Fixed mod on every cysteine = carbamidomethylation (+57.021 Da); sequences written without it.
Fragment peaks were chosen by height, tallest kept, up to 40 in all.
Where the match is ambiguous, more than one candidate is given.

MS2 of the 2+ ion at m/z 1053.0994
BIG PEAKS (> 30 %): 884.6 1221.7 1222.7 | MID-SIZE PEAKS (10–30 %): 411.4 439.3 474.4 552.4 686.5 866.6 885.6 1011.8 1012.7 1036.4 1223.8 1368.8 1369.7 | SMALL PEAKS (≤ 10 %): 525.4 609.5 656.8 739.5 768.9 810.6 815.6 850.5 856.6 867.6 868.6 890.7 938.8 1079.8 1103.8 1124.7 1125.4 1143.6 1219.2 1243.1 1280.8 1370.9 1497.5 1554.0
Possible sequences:
1. [Gln->pyro-Glu]-QVDILGKFPLPVEVIPMAR (very strong)
Molecular formula: C99H161N23O25S
Precursor mass error: +4.2 ppm
Matched intensity: 67%
Backbone bonds with an ion: 11 of 18
Protein: Ribose-5-phosphate isomerase A (rpiA, P0A7Z2)
Position in protein: 122-140
Organism: Escherichia coli
Order not fixed by the main ion series: Q1-D3, P11-V12, V14-I15, P16-R19
Peaks accounted for:
mz,ion
474.4,y4+
686.5,y6+
815.6,y7+
1011.8,y9+
1124.7,y10+
1221.7,y11+
1368.8,y12+
1554.0,y14+
890.7,y16++
439.3,b4+
552.4,b5+
609.5,b6+
884.6,b8+
866.6,b8-H2O+
856.6,a8+
885.6,b8+ isotope
1222.7,y11+ isotope

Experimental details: The origin of the sample is Escherichia coli. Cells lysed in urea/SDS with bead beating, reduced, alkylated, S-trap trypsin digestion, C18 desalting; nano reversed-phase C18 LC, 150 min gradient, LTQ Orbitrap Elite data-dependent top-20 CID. Sample conditions: material: cells. Proteolysis: trypsin. Fragmentation by CID; spectra measured on LTQ Orbitrap Elite. Fragment m/z values are accurate only to about 0.5.